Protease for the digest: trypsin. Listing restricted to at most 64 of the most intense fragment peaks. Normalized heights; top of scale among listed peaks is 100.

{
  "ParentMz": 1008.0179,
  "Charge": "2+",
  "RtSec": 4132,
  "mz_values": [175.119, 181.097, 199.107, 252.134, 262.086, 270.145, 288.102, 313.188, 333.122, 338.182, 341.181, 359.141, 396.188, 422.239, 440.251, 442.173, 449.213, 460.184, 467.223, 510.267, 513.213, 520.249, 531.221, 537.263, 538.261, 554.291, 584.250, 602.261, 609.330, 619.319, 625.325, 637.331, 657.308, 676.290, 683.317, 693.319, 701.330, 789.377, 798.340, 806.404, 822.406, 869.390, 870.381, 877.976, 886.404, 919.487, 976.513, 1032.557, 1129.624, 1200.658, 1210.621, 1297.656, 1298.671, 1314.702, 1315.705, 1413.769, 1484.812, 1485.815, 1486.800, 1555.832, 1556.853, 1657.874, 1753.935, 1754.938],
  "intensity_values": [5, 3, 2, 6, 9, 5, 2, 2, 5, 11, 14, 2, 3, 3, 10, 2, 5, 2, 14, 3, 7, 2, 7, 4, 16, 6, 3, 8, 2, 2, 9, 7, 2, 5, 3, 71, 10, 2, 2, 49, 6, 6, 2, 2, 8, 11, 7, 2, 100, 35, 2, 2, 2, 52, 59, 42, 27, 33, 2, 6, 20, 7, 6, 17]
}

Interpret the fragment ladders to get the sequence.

For the precursor at m/z 1008.0179 in charge state 2+, the neutral mass is 2014.021 Da.

y series read C-terminus first; origin at water plus a proton (19.018):
y1 175.119: +156.101 = R
y2 338.182: +163.063 = Y
y3 467.223: +129.041 = E
y5 693.319: +226.096 = a gap that may be E + P (this step gives no order)
y6 806.404: +113.085 = L/I
y7 919.487: +113.083 = L/I
y8 1032.557: +113.070 = L/I
y9 1129.624: +97.067 = P
y10 1200.658: +71.034 = A
y11 1314.702: +114.044 = N
y12 1413.769: +99.067 = V
y13 1484.812: +71.043 = A
y14 1555.832: +71.020 = A
y16 1753.935: +198.103 = a gap that may be P + T (this step gives no order)
The last y ion falls 261.09 short of MH+, which corresponds to a gap that may be C(+57.02) + T, or F + N, or M(+15.99) + N (this step gives no order)

b series, reading in from the N-terminus, initial value a proton (1.007):
b ion 262.086: +261.079 = a gap that may be C(+57.02) + T, or M(+15.99) + N (this step gives no order)
b ion 359.141: +97.055 = P
b ion 460.184: +101.043 = T
b ion 531.221: +71.037 = A
b ion 602.261: +71.040 = A
b ion 701.330: +99.069 = V
b ion 886.404: +185.074 = a gap that may be A + N, or G + Q (this step gives no order)

Sequence with mass gaps: [gap 261.079]PTAAVNAPLLL[gap 226.096]EYR. L stands for leucine or isoleucine, which have the same mass.

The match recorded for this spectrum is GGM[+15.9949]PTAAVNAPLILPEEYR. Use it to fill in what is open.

261.079 = GGM[+15.9949] (calculated 261.078)
226.096 = PE (calculated 226.095)
The peptide's calculated mass is 2014.019 Da.

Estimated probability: 0.99
What each peak is:
y1	175.119
internal-PT-H2O	181.097
internal-PT	199.107
internal-PTA-H2O	252.134
b3	262.086
internal-PTA	270.145
y2	338.182
internal-PTAA	341.181
b4	359.141
b5-CH4SO	396.188
internal-PTAAV	440.251
b5-H2O	442.173
y3-H2O	449.213
b5	460.184
y3	467.223
b6-H2O	513.213
b6	531.221
b7-CH4SO	538.261
internal-PTAAVN	554.291
b7-H2O	584.250
b7	602.261
b8-CH4SO	637.331
y5-NH3	676.290
b8-H2O	683.317
y5	693.319
b8	701.330
y6-NH3	789.377
b9-NH3	798.340
y6	806.404
b10-CH4SO	822.406
b10-NH3	869.390
b10	886.404
y7	919.487
y8	1032.557
y9	1129.624
y10	1200.658
y11-NH3	1297.656
y11	1314.702
y11 iso1	1315.705
y12	1413.769
y13	1484.812
y13 iso1	1485.815
y14	1555.832
y16	1753.935